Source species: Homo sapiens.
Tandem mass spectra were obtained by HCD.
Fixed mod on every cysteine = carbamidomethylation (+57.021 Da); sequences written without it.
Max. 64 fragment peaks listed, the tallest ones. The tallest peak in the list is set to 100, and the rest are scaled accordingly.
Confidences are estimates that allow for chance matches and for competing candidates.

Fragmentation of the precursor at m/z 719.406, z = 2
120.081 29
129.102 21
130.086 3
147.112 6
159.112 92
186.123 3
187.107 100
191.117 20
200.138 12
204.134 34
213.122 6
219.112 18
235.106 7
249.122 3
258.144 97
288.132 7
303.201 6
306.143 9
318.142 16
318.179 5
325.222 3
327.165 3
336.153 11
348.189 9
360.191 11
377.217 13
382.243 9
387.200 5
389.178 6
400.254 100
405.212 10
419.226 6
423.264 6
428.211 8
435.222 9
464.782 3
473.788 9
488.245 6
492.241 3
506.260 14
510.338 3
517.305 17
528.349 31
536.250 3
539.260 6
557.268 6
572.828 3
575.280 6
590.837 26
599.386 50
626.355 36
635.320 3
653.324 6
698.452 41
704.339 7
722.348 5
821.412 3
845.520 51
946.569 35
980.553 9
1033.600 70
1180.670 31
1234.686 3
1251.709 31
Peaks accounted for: 120.08 F immonium, 129.10 y1-H2O, 130.09 y1-NH3, 147.11 y1, 159.11 a2, 186.12 y2-H2O, 187.11 b2, 191.12 internal AF-CO, 200.14 internal AK, 204.13 y2, 219.11 internal AF, 235.11 internal FS, 249.12 internal TF, 258.14 b3, 288.13 internal AFS-H2O, 303.20 y3, 306.14 internal AFS, 318.14 internal FST-H2O, 318.18 internal VAF, 325.22 internal KPV, 336.15 internal FST, 348.19 internal TFV, 377.22 a4, 382.24 y4-H2O, 387.20 b4-H2O, 400.25 y4, 405.21 b4, 419.23 internal TFVA, 423.26 y8 2+, 435.22 internal STFV, 464.78 y9-H2O 2+, 473.79 y9 2+, 492.24 b5, 517.31 y10 2+, 528.35 y5, 575.28 b6-H2O, 590.84 y11 2+, 599.39 y6, 626.36 y12 2+, 698.45 y7, 722.35 b7-H2O, 821.41 b8-H2O, 845.52 y8, 946.57 y9, 1033.60 y10, 1180.67 y11, 1234.69 b12, 1251.71 y12
Call: SVAFSTFVAKPVGK (secure, 99%)
Matched intensity: 92%; Backbone bonds with an ion: 12 of 13; Organism: Homo sapiens; Neutral mass: 1436.797 Da; Order taken from the database: S1-V2